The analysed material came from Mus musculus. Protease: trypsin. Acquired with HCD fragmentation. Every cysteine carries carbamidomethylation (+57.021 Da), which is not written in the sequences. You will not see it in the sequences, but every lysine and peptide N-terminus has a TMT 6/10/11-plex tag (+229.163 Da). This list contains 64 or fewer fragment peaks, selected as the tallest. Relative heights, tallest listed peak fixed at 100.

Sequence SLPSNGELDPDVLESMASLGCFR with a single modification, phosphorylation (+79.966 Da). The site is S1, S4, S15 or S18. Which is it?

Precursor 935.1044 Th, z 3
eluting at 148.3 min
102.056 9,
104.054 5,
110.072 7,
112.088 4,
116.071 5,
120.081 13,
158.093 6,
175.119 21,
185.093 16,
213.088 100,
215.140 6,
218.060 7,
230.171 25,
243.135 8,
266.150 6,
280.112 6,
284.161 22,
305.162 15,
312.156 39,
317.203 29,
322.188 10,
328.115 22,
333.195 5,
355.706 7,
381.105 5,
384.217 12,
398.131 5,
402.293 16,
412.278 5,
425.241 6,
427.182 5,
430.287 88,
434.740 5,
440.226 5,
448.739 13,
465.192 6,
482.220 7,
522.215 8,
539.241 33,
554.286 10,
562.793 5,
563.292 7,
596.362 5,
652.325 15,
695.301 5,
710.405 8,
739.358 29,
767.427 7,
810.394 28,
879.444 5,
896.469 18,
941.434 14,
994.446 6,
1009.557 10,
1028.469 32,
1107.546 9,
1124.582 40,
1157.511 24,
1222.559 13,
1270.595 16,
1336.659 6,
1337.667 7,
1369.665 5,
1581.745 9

The observation of b1 at 317.203 and b2 at 430.287 is consistent with S4 and inconsistent with S1. S4 fits y9 at 1028.469, y10 at 1157.511 and y11 at 1270.595; the alternative, S15, fails to. Looking at y6 at 739.358, y7 at 810.394 and y9 at 1028.469, the match is with S4, not with S18. The position is S4, as in SLPS(+79.97)NGELDPDVLESMASLGCFR.

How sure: 99%
Explained peaks: 102.056 is immonium E | 104.054 is immonium M | 112.088 is immonium R-NH3 | 120.081 is immonium F | 158.093 is y1-NH3 | 175.119 is y1 | 185.093 is internal-DP-CO | 213.088 is internal-DP | 215.140 is internal-EL-CO | 218.060 is internal-GC | 230.171 is intact tag | 243.135 is internal-EL | 305.162 is y2-NH3 | 312.156 is internal-PDV | 317.203 is b1 | 322.188 is y2 | 328.115 is internal-DPD | 402.293 is a2 | 412.278 is b2-H2O | 425.241 is internal-PDVL | 427.182 is internal-DPDV | 430.287 is b2 | 465.192 is y3-NH3 | 482.220 is y3 | 522.215 is y4-NH3 | 539.241 is y4 | 554.286 is internal-PDVLE | 596.362 is b4-H3PO4 | 652.325 is y5 | 710.405 is b5-H3PO4 | 739.358 is y6 | 767.427 is b6-H3PO4 | 810.394 is y7 | 896.469 is b7-H3PO4 | 941.434 is y8 | 994.446 is b7 | 1009.557 is b8-H3PO4 | 1028.469 is y9 | 1124.582 is b9-H3PO4 | 1157.511 is y10 | 1222.559 is b9 | 1270.595 is y11 | 1336.659 is b11-H3PO4 | 1337.667 is b11-H3PO4 M+1 | 1369.665 is y12 | 1581.745 is y14